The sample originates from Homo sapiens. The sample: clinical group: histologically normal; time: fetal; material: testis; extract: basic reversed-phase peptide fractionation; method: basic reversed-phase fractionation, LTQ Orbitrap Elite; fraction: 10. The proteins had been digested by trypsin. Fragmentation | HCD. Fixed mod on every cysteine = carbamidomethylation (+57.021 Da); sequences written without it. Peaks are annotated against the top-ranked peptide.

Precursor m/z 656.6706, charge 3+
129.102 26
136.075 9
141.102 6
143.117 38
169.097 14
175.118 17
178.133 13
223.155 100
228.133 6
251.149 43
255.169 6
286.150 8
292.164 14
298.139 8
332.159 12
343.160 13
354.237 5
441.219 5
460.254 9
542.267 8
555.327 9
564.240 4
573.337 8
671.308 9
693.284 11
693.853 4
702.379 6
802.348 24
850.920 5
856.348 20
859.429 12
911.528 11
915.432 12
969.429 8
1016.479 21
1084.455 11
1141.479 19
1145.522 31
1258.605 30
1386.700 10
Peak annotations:
136.075 immonium Y
141.102 int. PA-CO
169.097 int. PA
175.118 y1
223.155 a2
251.149 b2
286.150 y2-H2O
292.164 int. YK
332.159 int. PAY
441.219 y3
460.254 int. PAYK
542.267 y4
573.337 int. PAYKL
671.308 y5
693.853 y11++
702.379 int. PAYKLE
802.348 y6
850.920 y14-NH3++
859.429 y14++
915.432 y7
1016.479 y8
1145.522 y9
1258.605 y10
1386.700 y11
Proposed sequence: HIPAYKLETLMETHER, near certain
Mods: none | Elemental formula: C87H138N24O26S | Explained intensity: 67% | Bonds covered: 11 of 15 | Species: Homo sapiens | Order taken from the database: H1-I2, P3-Y5, H14-E15